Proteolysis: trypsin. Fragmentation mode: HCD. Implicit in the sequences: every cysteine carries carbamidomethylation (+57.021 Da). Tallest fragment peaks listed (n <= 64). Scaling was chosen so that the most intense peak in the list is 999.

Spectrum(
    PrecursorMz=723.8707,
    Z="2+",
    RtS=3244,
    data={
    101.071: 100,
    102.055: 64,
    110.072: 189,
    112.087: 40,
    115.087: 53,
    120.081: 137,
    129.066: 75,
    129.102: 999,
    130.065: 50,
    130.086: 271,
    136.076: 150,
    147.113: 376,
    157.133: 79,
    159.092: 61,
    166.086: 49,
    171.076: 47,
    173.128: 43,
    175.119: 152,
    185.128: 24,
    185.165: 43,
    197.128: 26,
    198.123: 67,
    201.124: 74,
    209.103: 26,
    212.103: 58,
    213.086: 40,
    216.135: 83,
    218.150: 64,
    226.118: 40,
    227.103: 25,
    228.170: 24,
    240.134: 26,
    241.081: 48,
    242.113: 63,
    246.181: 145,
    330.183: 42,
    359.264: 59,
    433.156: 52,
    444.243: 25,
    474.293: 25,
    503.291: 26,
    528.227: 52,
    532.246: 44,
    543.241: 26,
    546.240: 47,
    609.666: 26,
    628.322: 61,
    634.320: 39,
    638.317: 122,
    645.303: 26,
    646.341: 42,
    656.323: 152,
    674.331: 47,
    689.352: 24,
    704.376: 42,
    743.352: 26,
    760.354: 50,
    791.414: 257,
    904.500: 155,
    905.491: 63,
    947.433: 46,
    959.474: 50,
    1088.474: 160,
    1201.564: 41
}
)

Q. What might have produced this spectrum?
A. [Gln->pyro-Glu]-QESSKISTEDLVK, 99%

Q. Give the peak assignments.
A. imm Q at 101.071 | imm E at 102.055 | y1-H2O at 129.102 | y1-NH3 at 130.086 | y1 at 147.113 | a2 at 213.086 | y2-H2O at 228.170 | b2 at 241.081 | y2 at 246.181 | y3 at 359.264 | STED internal at 433.156 | y8-NH3++ at 444.243 | y4 at 474.293 | b5 at 543.241 | b6-H2O at 638.317 | b6 at 656.323 | y6 at 704.376 | b7 at 743.352 | y7 at 791.414 | y8 at 904.500 | b10 at 1088.474 | b11 at 1201.564

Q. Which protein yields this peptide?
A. Dedicator of cytokinesis protein 10 (DOCK10, Q96BY6), residues 584 to 596.

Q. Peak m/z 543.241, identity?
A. The signal at m/z 543.241 is annotated b5: the first 5 residues (QESSK), charge 1+.

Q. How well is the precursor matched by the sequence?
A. m/z (calc) = 723.8698; error = +1.3 ppm.